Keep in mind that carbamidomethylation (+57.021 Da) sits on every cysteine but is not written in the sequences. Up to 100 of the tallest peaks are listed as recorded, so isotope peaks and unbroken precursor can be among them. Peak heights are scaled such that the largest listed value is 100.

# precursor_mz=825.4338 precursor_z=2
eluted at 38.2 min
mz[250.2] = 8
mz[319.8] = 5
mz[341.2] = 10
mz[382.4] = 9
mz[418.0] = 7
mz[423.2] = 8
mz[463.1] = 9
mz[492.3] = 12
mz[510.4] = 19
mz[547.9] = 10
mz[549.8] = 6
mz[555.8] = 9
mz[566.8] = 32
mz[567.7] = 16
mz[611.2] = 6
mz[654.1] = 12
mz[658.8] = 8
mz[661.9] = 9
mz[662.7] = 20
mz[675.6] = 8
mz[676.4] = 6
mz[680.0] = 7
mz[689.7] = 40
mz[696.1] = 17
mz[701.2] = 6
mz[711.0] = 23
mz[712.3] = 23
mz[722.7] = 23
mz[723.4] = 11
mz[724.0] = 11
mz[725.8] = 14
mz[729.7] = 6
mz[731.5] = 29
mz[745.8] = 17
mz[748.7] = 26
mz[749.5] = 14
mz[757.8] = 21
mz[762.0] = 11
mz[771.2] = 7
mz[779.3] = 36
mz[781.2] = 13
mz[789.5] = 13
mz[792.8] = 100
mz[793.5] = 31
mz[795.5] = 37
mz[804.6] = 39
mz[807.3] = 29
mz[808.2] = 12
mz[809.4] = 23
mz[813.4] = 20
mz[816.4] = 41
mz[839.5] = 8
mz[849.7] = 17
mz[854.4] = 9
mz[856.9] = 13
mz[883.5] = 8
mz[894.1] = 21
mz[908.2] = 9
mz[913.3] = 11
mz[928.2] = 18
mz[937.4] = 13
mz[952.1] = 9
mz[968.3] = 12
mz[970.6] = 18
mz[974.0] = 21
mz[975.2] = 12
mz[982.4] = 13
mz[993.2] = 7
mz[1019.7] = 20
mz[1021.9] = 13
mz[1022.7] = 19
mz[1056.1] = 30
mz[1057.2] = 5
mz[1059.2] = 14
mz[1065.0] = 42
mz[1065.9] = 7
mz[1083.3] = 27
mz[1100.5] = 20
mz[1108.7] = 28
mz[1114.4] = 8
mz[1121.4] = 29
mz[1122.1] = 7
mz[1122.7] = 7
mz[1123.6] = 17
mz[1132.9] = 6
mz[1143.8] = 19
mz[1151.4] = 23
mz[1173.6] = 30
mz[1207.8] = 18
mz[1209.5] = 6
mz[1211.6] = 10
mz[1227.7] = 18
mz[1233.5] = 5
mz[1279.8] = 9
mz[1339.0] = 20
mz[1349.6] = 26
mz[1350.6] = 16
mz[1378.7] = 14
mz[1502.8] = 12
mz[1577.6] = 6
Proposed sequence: GLTVQENLDLGSFTR
Certainty: 99%
Molecular formula: C71H116N20O25 | Theoretical neutral mass: 1648.8420 Da | Mass error: +6.7 ppm | Bonds covered: 8 of 14 | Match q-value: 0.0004 | Protein: Amino acid/amide ABC transporter ATP-binding protein 2 (HAAT family) (C8U37_106105, A0A2T5IMB4) | Protein positions: 90-104 | Protein's organism: Trichococcus patagoniensis | Residues whose order the peaks leave open: G1-T3, V4-Q5, E6-N7, F13-R15
Ion assignments:
* 423.2 = y3
* 510.4 = y4
* 611.2 = b6-NH3
* 680.0 = y6
* 689.7 = y12++
* 795.5 = y7
* 816.4 = precursor-H2O++
* 908.2 = y8
* 1083.3 = b10
* 1151.4 = y10
* 1209.5 = b12-H2O
* 1227.7 = b12
* 1378.7 = y12

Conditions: Sample organism: Trichococcus patagoniensis. Recorded for this sample: strain: DSM 18806T; material: cells; treatment: growth at 30 °C; extract: French press lysate, in-gel tryptic digest; fraction: gel slice c. Digestion protease: trypsin. The instrument was LTQ Orbitrap, and the fragmentation method was CID. Fragment tolerance: 0.5 m/z.